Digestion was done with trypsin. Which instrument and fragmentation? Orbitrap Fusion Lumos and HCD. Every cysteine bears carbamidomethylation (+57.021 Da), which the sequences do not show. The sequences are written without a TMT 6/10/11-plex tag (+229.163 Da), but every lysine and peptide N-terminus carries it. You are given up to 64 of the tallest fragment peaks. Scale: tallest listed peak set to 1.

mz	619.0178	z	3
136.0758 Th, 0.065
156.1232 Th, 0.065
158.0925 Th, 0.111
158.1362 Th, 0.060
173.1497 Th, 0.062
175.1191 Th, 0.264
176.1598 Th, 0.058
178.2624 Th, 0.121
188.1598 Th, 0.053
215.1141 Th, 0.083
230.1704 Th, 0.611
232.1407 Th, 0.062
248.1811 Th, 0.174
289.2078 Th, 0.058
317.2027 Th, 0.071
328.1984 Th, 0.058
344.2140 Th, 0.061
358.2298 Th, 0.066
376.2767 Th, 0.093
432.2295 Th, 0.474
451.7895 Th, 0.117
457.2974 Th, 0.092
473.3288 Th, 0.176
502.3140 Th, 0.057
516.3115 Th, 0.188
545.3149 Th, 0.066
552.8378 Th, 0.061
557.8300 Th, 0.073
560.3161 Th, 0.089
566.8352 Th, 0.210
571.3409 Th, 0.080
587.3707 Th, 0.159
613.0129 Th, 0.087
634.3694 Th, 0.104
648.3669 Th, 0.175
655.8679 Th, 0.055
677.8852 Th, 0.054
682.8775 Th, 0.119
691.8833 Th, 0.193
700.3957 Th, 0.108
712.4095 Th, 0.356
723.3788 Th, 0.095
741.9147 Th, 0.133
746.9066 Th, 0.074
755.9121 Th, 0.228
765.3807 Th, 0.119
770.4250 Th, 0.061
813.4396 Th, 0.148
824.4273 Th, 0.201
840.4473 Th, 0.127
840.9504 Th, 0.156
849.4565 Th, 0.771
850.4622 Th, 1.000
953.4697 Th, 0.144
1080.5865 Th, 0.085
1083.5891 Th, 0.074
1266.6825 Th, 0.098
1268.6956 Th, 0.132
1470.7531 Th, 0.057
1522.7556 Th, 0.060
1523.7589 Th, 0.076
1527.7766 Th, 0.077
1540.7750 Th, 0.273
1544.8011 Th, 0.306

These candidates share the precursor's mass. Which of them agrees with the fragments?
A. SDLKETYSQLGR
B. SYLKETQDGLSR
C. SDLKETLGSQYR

Answer: A

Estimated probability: 0.99
Annotated peaks:
y1	175.12
y2	232.14
y5	560.32
y6	723.38
y7	824.43
y8	953.47
y9^2	655.87
y10^2	712.41
b1	317.20
b2	432.23
b3	545.31
b4^2	451.79
b5^2	516.31
b6^2	566.84
b7^2	648.37
b8^2	691.88
b9^2	755.91
y1-NH3	158.09
y2-NH3	215.11
y3-NH3	328.20
b6-H2O^2	557.83
b8-H2O^2	682.88
b9-H2O^2	746.91
a1	289.21
precursor-H2O^3	613.01
Imm-Y	136.08
intact tag	230.17